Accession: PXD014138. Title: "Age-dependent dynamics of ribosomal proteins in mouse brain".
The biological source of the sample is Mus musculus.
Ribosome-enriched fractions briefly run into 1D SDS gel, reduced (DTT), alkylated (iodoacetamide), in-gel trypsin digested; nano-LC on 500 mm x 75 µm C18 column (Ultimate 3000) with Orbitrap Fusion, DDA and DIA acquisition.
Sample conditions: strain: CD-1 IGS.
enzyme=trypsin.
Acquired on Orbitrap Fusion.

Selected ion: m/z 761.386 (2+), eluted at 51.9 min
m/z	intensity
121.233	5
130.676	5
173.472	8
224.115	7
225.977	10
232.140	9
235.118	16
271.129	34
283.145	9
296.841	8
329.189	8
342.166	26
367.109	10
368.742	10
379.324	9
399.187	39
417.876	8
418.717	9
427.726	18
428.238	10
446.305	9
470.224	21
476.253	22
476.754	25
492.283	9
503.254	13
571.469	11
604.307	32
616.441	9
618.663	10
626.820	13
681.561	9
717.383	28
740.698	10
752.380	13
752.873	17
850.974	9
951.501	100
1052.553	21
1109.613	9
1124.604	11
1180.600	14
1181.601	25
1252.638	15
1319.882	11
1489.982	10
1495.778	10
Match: [Formyl]-EIAGATPHITAAEGR (fairly confident)
PTMs: formylation on the N-terminus | Theoretical neutral mass: 1520.7583 Da | Share of listed intensity explained: 62% | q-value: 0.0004 | Source protein: MICOS complex subunit Mic60 (Immt, Q8CAQ8) | Organism: Mus musculus | Precursor neutral mass: 1520.757 Da | Order taken from the database: E1-I2, A11-E13, G14-R15
Peak labels:
- 232.140: y2
- 235.118: PH internal
- 271.129: b2
- 342.166: b3
- 399.187: b4
- 418.717: y8-H2O^2+
- 427.726: y8^2+
- 470.224: b5
- 476.253: y9^2+
- 476.754: y9^2+ 13C
- 503.254: y5
- 604.307: y6
- 717.383: y7
- 752.380: precursor-H2O^2+
- 752.873: precursor-NH3^2+
- 951.501: y9
- 1052.553: y10
- 1180.600: y12